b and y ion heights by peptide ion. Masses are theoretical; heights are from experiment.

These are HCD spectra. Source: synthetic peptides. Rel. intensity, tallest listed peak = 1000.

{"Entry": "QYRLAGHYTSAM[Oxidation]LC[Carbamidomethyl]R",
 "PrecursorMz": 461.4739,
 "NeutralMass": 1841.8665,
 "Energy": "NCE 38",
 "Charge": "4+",
 "mz": [175.119,335.150,413.720,448.230,448.234,495.251,545.775,561.314,572.277,589.291,595.269,624.810,632.352,666.306,689.373,826.432],
 "intensity": [1000,798,396,968,968,235,129,129,145,146,149,62,84,54,482,312],
 "assignment": ["y1","y2","b7++","b3","y3","b8++","b9++","b4","y14+++","b10++","y4","b11++","b5","y5","b6","b7"]}

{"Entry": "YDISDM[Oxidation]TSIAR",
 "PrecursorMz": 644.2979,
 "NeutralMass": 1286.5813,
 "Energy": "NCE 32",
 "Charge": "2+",
 "mz": [175.119,246.156,279.098,347.681,359.240,392.182,405.195,446.272,448.711,479.214,505.253,547.320,562.766,594.241,694.355,741.276,809.382,896.414,1009.498,1124.525],
 "intensity": [142,163,1000,26,72,79,28,197,48,35,87,247,3,9,203,5,315,935,203,135],
 "assignment": ["y1","y2","b2","y6++","y3","b3","y7++","y4","y8++","b4","y9++","y5","y10++","b5","y6","b6","y7","y8","y9","y10"]}

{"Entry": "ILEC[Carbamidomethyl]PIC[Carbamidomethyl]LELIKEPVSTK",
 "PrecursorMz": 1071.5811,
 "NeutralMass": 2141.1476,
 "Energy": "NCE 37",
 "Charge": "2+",
 "mz": [147.113,227.175,248.160,335.193,356.218,434.261,516.249,531.314,613.301,660.356,708.892,726.385,765.434,788.451,813.960,893.976,901.535,1014.619,1128.543,1143.662,1256.746,1416.777,1529.861,1626.913,1786.944],
 "intensity": [151,815,152,414,428,63,469,1000,464,207,70,518,19,403,73,44,223,184,46,152,117,168,38,120,17],
 "assignment": ["y1","b2","y2","y3","b3","y4","b4","y5","b5","y6","y12++","b6","y13++","y7","y14++","y15++","y8","y9","b9","y10","y11","y12","y13","y14","y15"]}

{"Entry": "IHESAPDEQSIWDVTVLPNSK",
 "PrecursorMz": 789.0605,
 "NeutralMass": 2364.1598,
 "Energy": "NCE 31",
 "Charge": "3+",
 "mz": [147.113,234.145,251.150,348.188,380.193,445.241,467.225,538.262,558.325,657.393,750.342,754.836,758.441,857.509,879.384,972.536,1158.615],
 "intensity": [48,69,148,59,100,1000,42,257,441,149,114,63,462,171,138,108,139],
 "assignment": ["y1","y2","b2","y3","b3","y4","b4","b5","y5","y6","b7","b13++","y7","y8","b8","y9","y10"]}

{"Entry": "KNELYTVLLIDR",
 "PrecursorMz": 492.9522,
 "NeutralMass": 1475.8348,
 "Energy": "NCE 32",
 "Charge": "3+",
 "mz": [175.119,202.119,243.145,258.661,290.146,315.203,372.188,375.195,403.230,424.729,481.271,485.272,516.314,629.398,648.335,728.466,749.383,829.514,848.451,961.535],
 "intensity": [325,6,25,31,128,22,37,37,696,6,12,148,1000,890,170,137,260,51,270,80],
 "assignment": ["y1","y3++","b2","y4++","y2","y5++","b3","b6++","y3","b7++","b8++","b4","y4","y5","b5","y6","b6","y7","b7","b8"]}

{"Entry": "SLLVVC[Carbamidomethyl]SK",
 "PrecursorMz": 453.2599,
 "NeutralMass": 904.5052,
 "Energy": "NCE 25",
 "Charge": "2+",
 "mz": [147.113,201.123,234.145,296.660,314.207,353.202,394.175,409.744,413.276,493.244,512.344,592.312,705.396,818.480],
 "intensity": [5,527,25,1,211,124,108,14,38,438,4,586,1000,7],
 "assignment": ["y1","b2","y2","y5++","b3","y6++","y3","y7++","b4","y4","b5","y5","y6","y7"]}

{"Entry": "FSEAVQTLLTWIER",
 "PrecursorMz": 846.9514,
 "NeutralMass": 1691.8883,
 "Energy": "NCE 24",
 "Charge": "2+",
 "mz": [175.119,235.108,304.162,364.150,417.246,435.187,534.256,603.325,662.314,704.373,763.362,817.457,876.446,930.541,989.530,1031.588,1090.578,1159.647,1258.715,1329.753],
 "intensity": [147,85,121,70,126,315,216,435,102,1000,70,531,124,335,126,554,92,875,296,120],
 "assignment": ["y1","b2","y2","b3","y3","b4","b5","y4","b6","y5","b7","y6","b8","y7","b9","y8","b10","y9","y10","y11"]}